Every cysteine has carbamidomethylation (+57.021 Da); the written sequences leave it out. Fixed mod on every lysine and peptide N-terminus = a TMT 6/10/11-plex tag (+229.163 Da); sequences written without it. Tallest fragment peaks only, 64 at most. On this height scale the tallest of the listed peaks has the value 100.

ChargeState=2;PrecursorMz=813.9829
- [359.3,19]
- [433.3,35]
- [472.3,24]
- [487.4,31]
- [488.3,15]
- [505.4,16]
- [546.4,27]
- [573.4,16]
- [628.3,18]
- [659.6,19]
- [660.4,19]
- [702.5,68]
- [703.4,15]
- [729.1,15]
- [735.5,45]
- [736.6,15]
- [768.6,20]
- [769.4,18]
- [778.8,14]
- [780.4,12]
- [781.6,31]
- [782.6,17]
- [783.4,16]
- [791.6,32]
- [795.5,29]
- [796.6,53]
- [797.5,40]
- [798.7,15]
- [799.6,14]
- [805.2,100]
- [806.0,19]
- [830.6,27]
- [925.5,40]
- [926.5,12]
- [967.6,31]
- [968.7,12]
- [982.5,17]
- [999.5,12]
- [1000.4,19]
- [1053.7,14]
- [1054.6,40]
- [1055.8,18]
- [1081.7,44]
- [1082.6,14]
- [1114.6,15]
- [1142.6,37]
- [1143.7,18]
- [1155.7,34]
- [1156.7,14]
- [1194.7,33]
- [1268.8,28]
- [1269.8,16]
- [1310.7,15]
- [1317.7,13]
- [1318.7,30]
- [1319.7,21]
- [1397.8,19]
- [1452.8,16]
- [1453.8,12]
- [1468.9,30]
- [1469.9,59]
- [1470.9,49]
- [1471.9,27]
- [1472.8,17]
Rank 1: ELTSHQGVLGK (confidence 0.99)
Mods: only the fixed ones
Formula: C66[13C]8H125N17[15N]2O21
Error: +0.4 ppm
Share of listed intensity explained: 43%
Backbone bonds with an ion: 9 of 10
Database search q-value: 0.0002
Source protein: Leucine-rich melanocyte differentiation-associated protein (LRMDA, Q9H2I8)
Protein positions: 167-177
Protein's organism: Homo sapiens
Neutral mass: 1625.951 Da
Peak labels: 433.3: y2+; 546.4: y3+; 702.5: y5+; 830.6: y6+; 967.6: y7+; 1054.6: y8+; 1155.7: y9+; 1268.8: y10+; 472.3: b2+; 573.4: b3+; 660.4: b4+; 925.5: b6+; 982.5: b7+; 1081.7: b8+; 1194.7: b9+; 359.3: b1+ or y1-NH3+; 805.2: precursor-H2O++; 703.4: y5+ 13C; 926.5: b6+ 13C; 968.7: y7+ 13C; 1055.8: y8+ 13C; 1082.6: b8+ 13C; 1156.7: y9+ 13C; 1269.8: y10+ 13C

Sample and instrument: Origin (species): Homo sapiens. Experimental condition: material: GFP-trap pulldown from cultured cells; treatment: GFP-trap pull-down; method: TMT 10plex, high-pH fractionated, SPS-MS3, Proteome Discoverer result file. Protein digestion was performed with trypsin. Fragmentation type: CID. Low-resolution MS/MS; allow 0.5 m/z on fragment masses.